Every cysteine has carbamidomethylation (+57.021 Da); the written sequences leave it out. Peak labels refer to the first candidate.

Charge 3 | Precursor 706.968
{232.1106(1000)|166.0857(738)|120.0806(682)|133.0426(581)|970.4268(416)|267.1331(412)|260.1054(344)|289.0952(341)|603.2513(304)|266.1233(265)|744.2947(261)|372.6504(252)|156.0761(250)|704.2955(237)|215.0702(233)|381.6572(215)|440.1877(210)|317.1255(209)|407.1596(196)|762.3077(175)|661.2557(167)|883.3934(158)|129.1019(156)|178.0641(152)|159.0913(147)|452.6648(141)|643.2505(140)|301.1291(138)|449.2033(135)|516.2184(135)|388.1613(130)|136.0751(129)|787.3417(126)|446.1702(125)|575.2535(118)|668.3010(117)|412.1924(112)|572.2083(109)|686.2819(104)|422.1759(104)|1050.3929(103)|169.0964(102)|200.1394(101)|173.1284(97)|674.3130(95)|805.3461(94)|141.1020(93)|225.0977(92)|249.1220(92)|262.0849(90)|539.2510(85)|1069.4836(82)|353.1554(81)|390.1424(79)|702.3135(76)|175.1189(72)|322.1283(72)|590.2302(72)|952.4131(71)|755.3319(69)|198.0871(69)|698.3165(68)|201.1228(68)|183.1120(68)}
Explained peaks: [(120.0806, "immonium F"), (133.0426, "a1"), (136.0751, "immonium Y"), (166.0857, "y1"), (225.0977, "int SH"), (232.1106, "a2"), (249.1220, "y2-H2O"), (260.1054, "b2"), (262.0849, "int TC"), (267.1331, "y2"), (289.0952, "int CQ"), (301.1291, "int HY"), (317.1255, "b3"), (353.1554, "int GASH"), (388.1613, "int CQV"), (390.1424, "int TCQ"), (446.1702, "b4"), (572.2083, "b6-H2O"), (590.2302, "b6"), (643.2505, "b7-H2O"), (661.2557, "b7"), (668.3010, "y5"), (744.2947, "b8-H2O"), (755.3319, "y6"), (762.3077, "b8"), (883.3934, "y8"), (952.4131, "y9-H2O"), (970.4268, "y9"), (1050.3929, "b10"), (1069.4836, "y10")]
Peptide matches:
  CVGEGSATCQVSGASHYTTF (secure)
PTMs: only the fixed ones
Monoisotopic mass: 2117.8783 Da
Source protein: Mucin-2 (Fcgbpl1, E9PVG8)
Cleavage: one end was not made by the enzyme

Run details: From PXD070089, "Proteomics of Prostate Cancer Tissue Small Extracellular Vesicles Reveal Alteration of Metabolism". The sample material stems from Mus musculus. Sample conditions: material: prostate tissue small extracellular vesicles; extract: ultracentrifugation with iodixanol density cushion. The digest was prepared with trypsin. Mass spectrometer Q Exactive HF, fragmentation HCD.